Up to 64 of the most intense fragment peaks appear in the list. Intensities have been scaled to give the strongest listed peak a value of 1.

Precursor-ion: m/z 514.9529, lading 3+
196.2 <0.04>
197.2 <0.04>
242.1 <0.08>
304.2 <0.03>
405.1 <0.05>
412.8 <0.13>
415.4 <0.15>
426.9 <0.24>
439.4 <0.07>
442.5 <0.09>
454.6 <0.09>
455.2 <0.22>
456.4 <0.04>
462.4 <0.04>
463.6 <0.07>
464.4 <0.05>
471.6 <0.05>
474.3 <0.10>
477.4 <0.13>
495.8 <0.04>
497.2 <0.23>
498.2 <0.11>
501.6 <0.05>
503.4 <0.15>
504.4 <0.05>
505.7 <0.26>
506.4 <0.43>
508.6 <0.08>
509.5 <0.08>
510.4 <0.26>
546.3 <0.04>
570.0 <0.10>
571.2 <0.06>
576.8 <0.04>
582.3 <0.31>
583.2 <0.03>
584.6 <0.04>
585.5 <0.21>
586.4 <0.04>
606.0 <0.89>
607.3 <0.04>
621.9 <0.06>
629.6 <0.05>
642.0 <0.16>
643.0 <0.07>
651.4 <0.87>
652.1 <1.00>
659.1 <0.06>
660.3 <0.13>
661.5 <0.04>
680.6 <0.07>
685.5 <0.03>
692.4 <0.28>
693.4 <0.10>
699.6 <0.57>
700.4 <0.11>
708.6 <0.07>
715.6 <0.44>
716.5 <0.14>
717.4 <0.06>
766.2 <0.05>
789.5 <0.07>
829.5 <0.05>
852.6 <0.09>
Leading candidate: LKYLVHEWGIER (99%)
Modified residues: none
Molecular formula: C73H111N19O18
Error: +0.9 ppm
Cleavages seen: 7 of 11
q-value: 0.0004
Protein: Uncharacterized protein (CHLRE_08g365692v5, A0A2K3DGU2)
Residues: 351-362
Measured neutral mass: 1541.837 Da
Fragment assignments: y10++ 651.4, y11++ 715.6, y11+++ 477.4, y5+ 660.3, y9++ 570.0, y4+ 474.3, b7++ 442.5, b2+ 242.1, y6+ 789.5, b3+ 405.1, y5+ 13C 661.5, y2+ 304.2

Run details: The specimen is from Chlamydomonas reinhardtii. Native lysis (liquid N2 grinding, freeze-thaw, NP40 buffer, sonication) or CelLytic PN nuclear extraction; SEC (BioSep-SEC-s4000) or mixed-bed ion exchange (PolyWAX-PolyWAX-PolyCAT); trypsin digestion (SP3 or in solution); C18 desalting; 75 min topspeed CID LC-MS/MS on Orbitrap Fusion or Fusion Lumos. Sample details: run type: fraction series; strain: UTEX 2337 (cell wall-less); material: whole cells; extract: nuclear extract (CelLytic PN kit); method: size exclusion fractionation (BioSep-SEC-s4000), Orbitrap Fusion; fraction: 27. Digestion of the proteins employed trypsin. Fragment m/z values are accurate only to about 0.5.